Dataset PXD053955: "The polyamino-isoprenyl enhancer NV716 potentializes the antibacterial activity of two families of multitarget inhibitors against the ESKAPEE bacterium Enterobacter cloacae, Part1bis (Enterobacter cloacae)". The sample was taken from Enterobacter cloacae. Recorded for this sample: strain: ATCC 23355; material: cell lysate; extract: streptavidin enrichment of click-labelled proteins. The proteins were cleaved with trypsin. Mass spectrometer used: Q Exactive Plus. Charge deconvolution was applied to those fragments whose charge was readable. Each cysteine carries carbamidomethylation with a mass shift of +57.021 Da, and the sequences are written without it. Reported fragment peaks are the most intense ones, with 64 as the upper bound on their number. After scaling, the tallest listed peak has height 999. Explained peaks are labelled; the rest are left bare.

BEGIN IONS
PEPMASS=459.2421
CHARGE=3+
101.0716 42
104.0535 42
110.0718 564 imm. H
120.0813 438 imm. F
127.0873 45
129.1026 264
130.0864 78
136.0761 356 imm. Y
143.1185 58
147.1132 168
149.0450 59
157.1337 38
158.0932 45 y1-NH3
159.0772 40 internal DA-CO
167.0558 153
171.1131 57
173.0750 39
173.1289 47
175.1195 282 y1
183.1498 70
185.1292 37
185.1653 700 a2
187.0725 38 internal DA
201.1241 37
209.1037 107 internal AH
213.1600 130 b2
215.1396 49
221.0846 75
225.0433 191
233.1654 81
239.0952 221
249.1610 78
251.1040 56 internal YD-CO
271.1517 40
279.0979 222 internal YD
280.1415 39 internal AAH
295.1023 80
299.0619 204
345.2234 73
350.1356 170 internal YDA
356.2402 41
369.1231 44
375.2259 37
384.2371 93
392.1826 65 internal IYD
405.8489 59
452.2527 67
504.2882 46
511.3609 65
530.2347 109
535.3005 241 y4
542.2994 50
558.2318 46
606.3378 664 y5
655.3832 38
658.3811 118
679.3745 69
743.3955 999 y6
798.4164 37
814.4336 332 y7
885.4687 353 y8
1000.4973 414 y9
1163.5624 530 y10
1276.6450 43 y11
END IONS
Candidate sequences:
- VIYDAAHAFNVR 99%
Theoretical neutral mass: 1374.7044 Da
Mass error: +0.0 ppm
Bond coverage: 9 of 11
From protein: DegT/DnrJ/EryC1/StrS family aminotransferase (HWQ14_13490, A0A7H8UGA0)
Protein positions: 151-162
Protein's organism: Enterobacter cloacae
Residues the ladder does not order: F9-V11